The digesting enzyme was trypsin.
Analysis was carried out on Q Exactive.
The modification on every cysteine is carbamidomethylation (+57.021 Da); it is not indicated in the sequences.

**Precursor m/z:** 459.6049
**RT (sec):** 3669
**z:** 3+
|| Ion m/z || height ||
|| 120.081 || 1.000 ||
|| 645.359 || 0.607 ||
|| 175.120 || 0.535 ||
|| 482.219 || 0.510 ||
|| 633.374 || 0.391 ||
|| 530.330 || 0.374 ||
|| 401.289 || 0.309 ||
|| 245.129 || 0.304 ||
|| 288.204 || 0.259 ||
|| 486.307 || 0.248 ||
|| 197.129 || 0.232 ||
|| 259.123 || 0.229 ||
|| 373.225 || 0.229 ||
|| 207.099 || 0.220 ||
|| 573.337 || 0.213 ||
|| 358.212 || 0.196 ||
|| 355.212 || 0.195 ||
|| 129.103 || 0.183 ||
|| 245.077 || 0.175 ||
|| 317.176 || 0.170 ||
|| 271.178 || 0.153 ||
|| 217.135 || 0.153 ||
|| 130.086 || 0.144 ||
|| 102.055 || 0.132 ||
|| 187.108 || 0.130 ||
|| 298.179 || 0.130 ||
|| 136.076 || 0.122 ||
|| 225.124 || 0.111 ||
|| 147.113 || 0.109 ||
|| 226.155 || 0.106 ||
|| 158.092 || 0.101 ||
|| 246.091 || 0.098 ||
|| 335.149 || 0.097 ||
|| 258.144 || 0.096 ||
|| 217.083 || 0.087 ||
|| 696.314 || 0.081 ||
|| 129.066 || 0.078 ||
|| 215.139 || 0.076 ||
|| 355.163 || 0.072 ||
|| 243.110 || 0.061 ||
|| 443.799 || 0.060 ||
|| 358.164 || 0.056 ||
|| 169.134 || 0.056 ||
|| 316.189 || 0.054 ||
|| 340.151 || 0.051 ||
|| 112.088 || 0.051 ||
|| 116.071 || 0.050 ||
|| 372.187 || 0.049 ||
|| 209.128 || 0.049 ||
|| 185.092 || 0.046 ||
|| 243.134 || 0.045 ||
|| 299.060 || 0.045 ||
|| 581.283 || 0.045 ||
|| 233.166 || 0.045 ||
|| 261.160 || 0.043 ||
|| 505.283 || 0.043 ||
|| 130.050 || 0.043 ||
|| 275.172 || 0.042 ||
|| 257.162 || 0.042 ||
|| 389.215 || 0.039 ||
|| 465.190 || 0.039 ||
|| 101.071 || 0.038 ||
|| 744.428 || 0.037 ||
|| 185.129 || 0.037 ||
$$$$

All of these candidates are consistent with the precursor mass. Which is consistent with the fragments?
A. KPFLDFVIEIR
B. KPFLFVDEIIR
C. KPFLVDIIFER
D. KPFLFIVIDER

B, which is KPFLFVDEIIR. Matched b and y ions per candidate: 7 for A, 10 for B, 4 for C and 6 for D.

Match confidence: 99%
Ion assignments: 102.06 -> imm(E), 112.09 -> imm(R-NH3), 120.08 -> imm(F), 158.09 -> y(1)-NH3, 175.12 -> y(1), 209.13 -> b(2)-NH3, 215.14 -> internal EI-CO, 217.08 -> internal DE-CO, 217.14 -> internal PF-CO, 225.12 -> internal EI-H2O, 226.16 -> b(2), 233.17 -> internal FL-CO, 243.13 -> internal EI, 245.08 -> internal DE, 245.13 -> internal PF, 261.16 -> internal FL, 271.18 -> y(2)-NH3, 288.20 -> y(2), 340.15 -> internal DEI-H2O, 355.21 -> b(3)-H2O, 358.16 -> internal DEI, 358.21 -> b(6)-NH3^2, 373.23 -> b(3), 401.29 -> y(3), 486.31 -> b(4), 505.28 -> internal PFLF, 530.33 -> y(4), 633.37 -> b(5), 645.36 -> y(5), 744.43 -> y(6)